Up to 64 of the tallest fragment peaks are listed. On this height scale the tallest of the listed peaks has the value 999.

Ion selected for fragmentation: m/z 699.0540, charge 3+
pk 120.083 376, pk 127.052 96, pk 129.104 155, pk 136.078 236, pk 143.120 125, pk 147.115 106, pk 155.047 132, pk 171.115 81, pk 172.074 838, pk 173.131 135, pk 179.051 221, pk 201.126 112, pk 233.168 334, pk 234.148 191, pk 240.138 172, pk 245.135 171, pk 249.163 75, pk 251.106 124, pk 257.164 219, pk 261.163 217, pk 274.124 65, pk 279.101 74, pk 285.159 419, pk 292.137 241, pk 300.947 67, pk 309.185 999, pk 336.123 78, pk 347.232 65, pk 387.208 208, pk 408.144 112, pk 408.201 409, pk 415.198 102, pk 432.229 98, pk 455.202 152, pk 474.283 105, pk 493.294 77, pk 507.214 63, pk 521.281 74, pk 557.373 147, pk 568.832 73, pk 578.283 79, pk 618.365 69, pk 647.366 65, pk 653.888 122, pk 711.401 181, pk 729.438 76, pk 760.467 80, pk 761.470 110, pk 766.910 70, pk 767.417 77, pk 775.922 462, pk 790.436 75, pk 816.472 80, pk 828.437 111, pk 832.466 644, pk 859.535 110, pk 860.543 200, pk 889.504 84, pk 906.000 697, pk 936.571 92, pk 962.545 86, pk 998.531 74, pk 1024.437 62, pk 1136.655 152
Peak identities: 147.115 is y1, 234.148 is y2, 347.232 is y3, 557.373 is y5, 936.571 is y8, 1136.655 is y10, 568.832 is y10++, 618.365 is y11++, 653.888 is y12++, 711.401 is y13++, 775.922 is y14++, 832.466 is y15++, 906.000 is y16++, 962.545 is y17++, 172.074 is b2, 285.159 is b3, 432.229 is b4, 129.104 is y1-H2O, 766.910 is y14-H2O++, 155.047 is b2-NH3, 415.198 is b4-NH3, 257.164 is a3, 143.120 is int. AV-CO, 171.115 is int. AV, 173.131 is int. IS-CO, 201.126 is int. IS, 233.168 is int. IF-CO, 261.163 is int. IF, 120.083 is immonium F, 767.417 is y14-H2O++ M+1
Top candidate: GNIFIEDAVAEHNKPLISK, probability 99%
Mods: none | Mass error: +13.9 ppm | Explained intensity: 57% | Bonds covered: 13 of 18 | Source protein: UDP-N-acetylglucosamine 1-carboxyvinyltransferase (murA, A0AAW9JLJ6) | Protein positions: 250-268 | Taxon: Carnobacterium maltaromaticum | Observed mass: 2094.140 Da | Order taken from the database: G1-N2, A10-E11, H12-K14, P15-L16

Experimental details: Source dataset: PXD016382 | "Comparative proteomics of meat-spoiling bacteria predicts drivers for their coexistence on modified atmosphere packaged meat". The sample was digested using trypsin. Instrument used: Q Exactive HF-X. Fragmentation used: HCD.